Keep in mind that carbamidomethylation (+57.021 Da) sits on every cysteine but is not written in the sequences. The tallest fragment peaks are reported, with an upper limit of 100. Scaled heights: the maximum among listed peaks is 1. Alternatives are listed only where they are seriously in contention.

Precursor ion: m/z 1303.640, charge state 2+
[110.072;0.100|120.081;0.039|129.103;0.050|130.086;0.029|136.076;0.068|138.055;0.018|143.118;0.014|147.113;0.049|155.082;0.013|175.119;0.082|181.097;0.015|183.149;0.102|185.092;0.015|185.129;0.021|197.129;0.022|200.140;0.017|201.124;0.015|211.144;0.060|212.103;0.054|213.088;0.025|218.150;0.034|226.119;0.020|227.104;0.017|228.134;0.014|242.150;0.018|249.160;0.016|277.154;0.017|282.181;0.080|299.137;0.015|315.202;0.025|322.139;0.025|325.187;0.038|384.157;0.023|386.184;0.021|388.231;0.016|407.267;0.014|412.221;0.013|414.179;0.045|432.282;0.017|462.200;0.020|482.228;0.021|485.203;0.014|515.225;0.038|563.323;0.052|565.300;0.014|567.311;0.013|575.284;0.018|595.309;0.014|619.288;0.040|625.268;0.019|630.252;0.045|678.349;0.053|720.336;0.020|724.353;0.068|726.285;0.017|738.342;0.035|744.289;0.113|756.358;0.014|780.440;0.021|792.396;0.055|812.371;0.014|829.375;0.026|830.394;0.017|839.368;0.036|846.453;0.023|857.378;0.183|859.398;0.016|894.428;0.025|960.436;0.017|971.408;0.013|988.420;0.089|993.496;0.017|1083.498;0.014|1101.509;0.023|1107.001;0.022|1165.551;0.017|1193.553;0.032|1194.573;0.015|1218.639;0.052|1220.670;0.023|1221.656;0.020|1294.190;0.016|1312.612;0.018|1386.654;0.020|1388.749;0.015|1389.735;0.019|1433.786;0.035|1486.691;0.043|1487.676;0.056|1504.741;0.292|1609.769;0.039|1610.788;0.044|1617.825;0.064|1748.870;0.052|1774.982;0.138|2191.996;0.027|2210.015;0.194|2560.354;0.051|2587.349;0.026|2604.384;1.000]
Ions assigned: {"147.11": "y_1 +K", "218.15": "y_2 +A", "432.28": "y_4 +TI", "563.32": "y_5 +M", "678.35": "y_6 +N(+0.98)", "894.43": "y_8 +TD", "993.50": "y_9 +V", "1165.55": "y_11 +GD", "1312.61": "y_12 +F", "1609.77": "y_15 +PTV", "756.36": "b_7", "129.10": "y_1-H2O", "130.09": "y_1-NH3", "200.14": "y_2-H2O", "201.12": "y_2-NH3", "412.22": "b_5-H2O", "575.28": "b_6-H2O", "738.34": "b_7-H2O", "143.12": "a_2", "120.08": "imm(F)", "136.08": "imm(Y)"}
Top candidate: IGTTGYYIQPTVFGDVTDN(+0.98)MTIAK - fairly confident
Formula: C117H180N26O39S; Monoisotopic mass: 2605.2622 Da; Bonds covered: 11 of 23; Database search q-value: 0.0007; Precursor neutral mass: 2605.265 Da; Order not shown by the fragments: I1-Y7, I8-Q9, P10-V12, G14-D15, T17-D18, T21-I22

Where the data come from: Organisms in this study: Spodoptera frugiperda and Trichoplusia ni. The sample: strain: Sf21; material: cells; extract: tryptic peptides, high pH reversed-phase prefractionated; method: MaxQuant Andromeda peak list, HCD FTMS. Peptides were produced with trypsin as the protease. The peak lists were processed by MaxQuant, which moves fragments of known charge to their 1+ m/z.